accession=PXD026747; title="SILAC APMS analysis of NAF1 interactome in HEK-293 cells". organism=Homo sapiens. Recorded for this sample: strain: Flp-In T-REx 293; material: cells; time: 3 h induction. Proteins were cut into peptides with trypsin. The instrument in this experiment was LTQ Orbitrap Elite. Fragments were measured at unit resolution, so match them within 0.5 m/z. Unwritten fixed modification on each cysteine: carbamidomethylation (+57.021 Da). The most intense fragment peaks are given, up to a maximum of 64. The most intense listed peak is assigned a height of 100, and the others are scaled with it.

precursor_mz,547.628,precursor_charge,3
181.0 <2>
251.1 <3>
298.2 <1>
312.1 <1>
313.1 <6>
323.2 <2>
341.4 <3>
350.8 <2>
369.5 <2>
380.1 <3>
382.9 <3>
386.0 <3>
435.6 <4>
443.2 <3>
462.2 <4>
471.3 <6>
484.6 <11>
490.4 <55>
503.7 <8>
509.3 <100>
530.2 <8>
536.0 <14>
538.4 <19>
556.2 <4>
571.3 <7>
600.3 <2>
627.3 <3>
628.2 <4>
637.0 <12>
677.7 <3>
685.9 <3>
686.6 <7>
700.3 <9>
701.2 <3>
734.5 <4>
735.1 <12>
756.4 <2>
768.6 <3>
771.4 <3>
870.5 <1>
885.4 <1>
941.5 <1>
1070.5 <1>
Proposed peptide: DGPVR(+6)PQNAEEEK(+4)R(+6) [high, 99%]
Modifications: a heavy SILAC label on R5, a SILAC label on K13 and a heavy SILAC label on R14
Formula: C54[13C]12H105[2H]4N23O25
Calculated monoisotopic mass: 1639.8619 Da
Intensity explained: 77%
From protein: Zinc transporter SLC39A7 (SLC39A7, Q92504)
Position in protein: 298-311
Measured neutral mass: 1639.862 Da
Order taken from the database: P3-V4, R5-P6
Marked peaks: 181.0 y1, 313.1 y2, 435.6 b8++, 443.2 y7++, 462.2 b9-H2O++, 471.3 b9++, 484.6 y12-H2O+++ or y12-NH3+++, 490.4 y12+++, 503.7 y13-NH3+++ or y13-H2O+++, 509.3 y13+++, 536.0 b10++, 571.3 y4, 628.2 b6, 637.0 y10++, 700.3 y5, 701.2 y5 iso1, 735.1 y12++, 756.4 b7, 771.4 y6, 870.5 b8, 885.4 y7, 1070.5 b10